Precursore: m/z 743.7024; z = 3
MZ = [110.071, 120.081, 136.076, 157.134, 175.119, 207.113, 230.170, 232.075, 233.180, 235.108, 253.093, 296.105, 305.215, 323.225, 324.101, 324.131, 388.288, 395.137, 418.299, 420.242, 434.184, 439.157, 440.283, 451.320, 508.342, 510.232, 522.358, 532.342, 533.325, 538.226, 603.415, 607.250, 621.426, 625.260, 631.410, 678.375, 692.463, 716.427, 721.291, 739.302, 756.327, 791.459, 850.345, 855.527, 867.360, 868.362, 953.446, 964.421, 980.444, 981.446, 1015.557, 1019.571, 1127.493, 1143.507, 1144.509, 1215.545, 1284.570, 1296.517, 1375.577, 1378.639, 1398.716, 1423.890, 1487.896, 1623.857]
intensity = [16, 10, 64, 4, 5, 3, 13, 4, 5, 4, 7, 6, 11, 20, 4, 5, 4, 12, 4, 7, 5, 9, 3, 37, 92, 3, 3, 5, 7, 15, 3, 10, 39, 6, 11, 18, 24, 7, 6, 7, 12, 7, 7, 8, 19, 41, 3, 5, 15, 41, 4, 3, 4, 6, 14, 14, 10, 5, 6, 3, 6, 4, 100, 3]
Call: DHADVSNQLYAC(cam)YAIGK(tmtpro)
Assignment confidence: 0.99
PTMs: carbamidomethylation on C12 and a TMTpro tag on K17; Molecular formula: C91[13C]7H150N24[15N]2O31S; Calculated mass: 2228.0857 Da; Precursor error: -0.1 ppm; Backbone bonds with an ion: 15 of 16; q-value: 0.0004
Ion assignments: 110.071 -> immonium H | 136.076 -> immonium Y | 207.113 -> internal-YA-28 | 232.075 -> internal-AC(cam) | 235.108 -> internal-YA | 253.093 -> b2 | 296.105 -> internal-C(cam)Y-28 | 305.215 -> intact tag | 324.101 -> internal-C(cam)Y | 324.131 -> b3 | 395.137 -> internal-YAC(cam) | 434.184 -> b8^2 | 439.157 -> b4 | 451.320 -> y1 | 508.342 -> y2 | 510.232 -> a5 | 538.226 -> b5 | 603.415 -> y3-18 | 607.250 -> b6-18 | 621.426 -> y3 | 625.260 -> b6 | 692.463 -> y4 | 721.291 -> b7-18 | 739.302 -> b7 | 855.527 -> y5 | 867.360 -> b8 | 980.444 -> b9 | 1015.557 -> y6 | 1143.507 -> b10

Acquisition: In terms of species, the sample is from Rattus norvegicus. Conditions of this sample: material: hippocampus; time: young adult (8 weeks old at start); tmt mix: ethanol gavage and water gavage rats; fraction: 19. Proteolysis was carried out with trypsin. Measured on Q Exactive HF.